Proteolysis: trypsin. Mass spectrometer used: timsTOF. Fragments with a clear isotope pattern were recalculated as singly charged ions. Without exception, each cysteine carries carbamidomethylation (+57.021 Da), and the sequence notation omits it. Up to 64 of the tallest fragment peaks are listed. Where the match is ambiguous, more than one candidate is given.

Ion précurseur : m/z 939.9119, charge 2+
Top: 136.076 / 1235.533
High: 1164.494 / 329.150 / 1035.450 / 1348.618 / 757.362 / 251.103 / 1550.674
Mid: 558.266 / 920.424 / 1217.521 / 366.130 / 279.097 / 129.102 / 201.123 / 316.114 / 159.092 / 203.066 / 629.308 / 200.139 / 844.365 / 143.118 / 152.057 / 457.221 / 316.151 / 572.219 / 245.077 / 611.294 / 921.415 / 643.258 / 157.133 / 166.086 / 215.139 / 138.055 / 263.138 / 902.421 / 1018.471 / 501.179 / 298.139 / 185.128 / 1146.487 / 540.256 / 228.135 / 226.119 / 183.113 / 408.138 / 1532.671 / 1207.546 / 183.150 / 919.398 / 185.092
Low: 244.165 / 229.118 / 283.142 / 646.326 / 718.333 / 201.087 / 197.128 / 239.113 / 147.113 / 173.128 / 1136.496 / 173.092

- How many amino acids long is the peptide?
  16 residues.

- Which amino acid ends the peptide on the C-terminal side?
  That is phenylalanine (F).

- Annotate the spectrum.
  166.086 (y1+ +F); 329.150 (y2+ +Y); 844.365 (y7+); 457.221 (b4+); 558.266 (b5+ +T); 629.308 (b6+ +A); 757.362 (b7+ +Q); 920.424 (b8+ +Y); 1035.450 (b9+ +D); 1164.494 (b10+ +E); 1235.533 (b11+ +A); 1348.618 (b12+ +I); 718.333 (b13++ +S); 1550.674 (b14+ +D); 540.256 (b5-H2O+); 611.294 (b6-H2O+); 902.421 (b8-H2O+); 1146.487 (b10-H2O+); 1217.521 (b11-H2O+); 1532.671 (b14-H2O+); 1136.496 (a10+); 157.133 (AI-CO internal); 173.092 (TA internal); 173.128 (IS-CO internal); 183.113 (IS-H2O internal); 185.128 (AI internal); 201.087 (EA internal); 201.123 (IS internal); 203.066 (SD internal); 239.113 (TH internal); 245.077 (DE internal); 251.103 (YD-CO internal); 279.097 (YD internal); 298.139 (ISD-H2O internal); 316.114 (DEA internal); 316.151 (ISD internal); 366.130 (SDY internal); 408.138 (YDE internal); 136.076 (immonium Y)

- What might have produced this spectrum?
  #1 AFTHTAQYDEAISDYF [0.99]

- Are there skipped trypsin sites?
  The peptide contains none.